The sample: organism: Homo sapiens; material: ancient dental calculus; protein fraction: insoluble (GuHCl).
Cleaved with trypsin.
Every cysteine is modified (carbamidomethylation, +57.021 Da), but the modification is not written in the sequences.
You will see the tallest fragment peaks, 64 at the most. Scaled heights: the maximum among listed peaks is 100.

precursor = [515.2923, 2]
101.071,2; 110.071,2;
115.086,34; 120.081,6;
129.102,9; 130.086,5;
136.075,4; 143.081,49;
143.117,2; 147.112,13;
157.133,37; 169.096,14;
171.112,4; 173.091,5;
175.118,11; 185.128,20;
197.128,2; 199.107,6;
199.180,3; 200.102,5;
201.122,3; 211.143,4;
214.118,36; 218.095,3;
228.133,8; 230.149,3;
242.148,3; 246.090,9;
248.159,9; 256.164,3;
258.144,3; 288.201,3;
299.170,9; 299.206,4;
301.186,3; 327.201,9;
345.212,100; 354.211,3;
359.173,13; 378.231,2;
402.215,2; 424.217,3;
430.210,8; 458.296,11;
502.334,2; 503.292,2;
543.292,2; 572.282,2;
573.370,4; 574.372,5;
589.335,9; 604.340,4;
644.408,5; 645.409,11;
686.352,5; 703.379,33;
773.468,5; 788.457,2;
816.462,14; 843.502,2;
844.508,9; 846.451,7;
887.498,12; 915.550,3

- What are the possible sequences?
  * AAALNMIPTK [0.99]

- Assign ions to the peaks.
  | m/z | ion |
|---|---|
| 115.086 | a2 |
| 129.102 | y1-H2O |
| 130.086 | y1-NH3 |
| 143.081 | b2 |
| 147.112 | y1 |
| 171.112 | int PT-CO |
| 199.107 | int PT |
| 211.143 | int IP |
| 214.118 | b3 |
| 218.095 | int NM-CO |
| 228.133 | int LN |
| 230.149 | y2-H2O |
| 246.090 | int NM |
| 248.159 | y2 |
| 299.170 | int ALN |
| 299.206 | a4 |
| 327.201 | b4 |
| 345.212 | y3 |
| 359.173 | int LNM |
| 424.217 | b5-NH3 |
| 430.210 | int ALNM |
| 458.296 | y4 |
| 572.282 | b6 |
| 589.335 | y5 |
| 686.352 | y6-NH3 |
| 703.379 | y6 |
| 816.462 | y7 |
| 887.498 | y8 |
Probable second peptide in the scan: LAAQAATLLR/2 at m/z 514.32, with y1 175.118, b2 185.128, b3 256.164, y2 288.201, y4 502.334, y5 573.370, y6 644.408, y8 843.502